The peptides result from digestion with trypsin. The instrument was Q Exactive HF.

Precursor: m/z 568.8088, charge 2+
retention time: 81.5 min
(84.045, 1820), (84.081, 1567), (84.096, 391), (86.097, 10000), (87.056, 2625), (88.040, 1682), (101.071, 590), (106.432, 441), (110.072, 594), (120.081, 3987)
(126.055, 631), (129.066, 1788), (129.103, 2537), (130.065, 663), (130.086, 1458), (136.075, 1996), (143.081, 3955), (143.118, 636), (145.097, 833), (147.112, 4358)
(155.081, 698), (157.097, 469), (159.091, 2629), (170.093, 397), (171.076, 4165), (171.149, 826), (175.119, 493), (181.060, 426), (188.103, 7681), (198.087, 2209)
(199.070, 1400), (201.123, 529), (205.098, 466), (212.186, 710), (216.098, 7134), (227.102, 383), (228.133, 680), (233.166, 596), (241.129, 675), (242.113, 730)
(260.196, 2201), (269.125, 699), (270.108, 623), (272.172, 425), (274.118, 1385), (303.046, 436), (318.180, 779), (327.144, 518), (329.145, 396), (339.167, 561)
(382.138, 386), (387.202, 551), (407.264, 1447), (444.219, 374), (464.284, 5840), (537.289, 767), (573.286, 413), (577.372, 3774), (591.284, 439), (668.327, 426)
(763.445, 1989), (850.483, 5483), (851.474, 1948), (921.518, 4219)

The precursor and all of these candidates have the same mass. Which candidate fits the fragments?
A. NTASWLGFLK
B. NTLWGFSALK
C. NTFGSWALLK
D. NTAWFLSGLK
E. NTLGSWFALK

A. In terms of matched b and y ions, the counts are 9 for A, 4 for B, 4 for C, 5 for D and 4 for E.

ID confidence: 0.99
What each peak is: 147.112 -> y1, 260.196 -> y2, 407.264 -> y3, 464.284 -> y4, 577.372 -> y5, 763.445 -> y6, 850.483 -> y7, 921.518 -> y8, 216.098 -> b2, 129.103 -> y1-H2O, 130.086 -> y1-NH3, 198.087 -> b2-H2O, 199.070 -> b2-NH3, 269.125 -> b3-H2O, 270.108 -> b3-NH3, 87.056 -> a1, 188.103 -> a2, 205.098 -> int(GF), 274.118 -> int(SW), 318.180 -> int(LGF), 387.202 -> int(SWL), 84.081 -> imm. K-NH3, 86.097 -> imm. L/I, 120.081 -> imm. F, 159.091 -> imm. W